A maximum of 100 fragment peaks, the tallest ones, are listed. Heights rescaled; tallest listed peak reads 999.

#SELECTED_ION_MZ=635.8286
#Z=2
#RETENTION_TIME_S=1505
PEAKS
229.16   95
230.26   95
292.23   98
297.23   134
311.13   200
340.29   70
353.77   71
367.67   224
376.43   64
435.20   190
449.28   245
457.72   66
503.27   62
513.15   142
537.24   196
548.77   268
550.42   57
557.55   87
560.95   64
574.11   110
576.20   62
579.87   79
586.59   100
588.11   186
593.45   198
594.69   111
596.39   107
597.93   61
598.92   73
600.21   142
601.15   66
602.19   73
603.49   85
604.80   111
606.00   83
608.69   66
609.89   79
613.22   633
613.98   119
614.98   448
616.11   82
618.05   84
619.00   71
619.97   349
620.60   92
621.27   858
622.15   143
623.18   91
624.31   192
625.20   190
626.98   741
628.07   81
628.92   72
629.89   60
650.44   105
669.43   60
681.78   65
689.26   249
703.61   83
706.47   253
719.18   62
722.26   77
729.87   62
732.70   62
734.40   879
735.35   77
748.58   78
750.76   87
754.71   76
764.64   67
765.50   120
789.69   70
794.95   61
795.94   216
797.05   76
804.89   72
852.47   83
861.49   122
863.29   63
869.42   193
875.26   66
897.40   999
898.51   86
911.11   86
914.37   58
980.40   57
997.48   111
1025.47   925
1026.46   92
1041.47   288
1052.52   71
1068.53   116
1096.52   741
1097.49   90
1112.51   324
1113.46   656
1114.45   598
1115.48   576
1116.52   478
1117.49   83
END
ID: [TMT6plex]-C[Nethylmaleimide]YIYQAR
Posterior probability: 0.45
Could also be: [TMT6plex]-C[Nethylmaleimide]YLYQAR (0.45)
Measured neutral mass: 1269.643 Da
Ions assigned, assuming the first:
m/z 229.16: y2-NH3
m/z 537.24: y4
m/z 621.27: b2
m/z 622.15: b2 iso1
m/z 626.98: precursor-H2O++
m/z 650.44: y5
m/z 734.40: b3
m/z 735.35: b3 iso1
m/z 869.42: a4
m/z 897.40: b4
m/z 898.51: b4 iso1
m/z 997.48: a5
m/z 1025.47: b5
m/z 1026.46: b5 iso1
m/z 1068.53: a6
m/z 1096.52: b6
m/z 1097.49: b6 iso1

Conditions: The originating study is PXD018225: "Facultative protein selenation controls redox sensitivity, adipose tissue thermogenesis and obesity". Source species: Mus musculus. Proteolysis: trypsin. The instrument was LTQ Orbitrap Velos, and the fragmentation method was CID. MS2 resolution: low (0.5 m/z tolerance).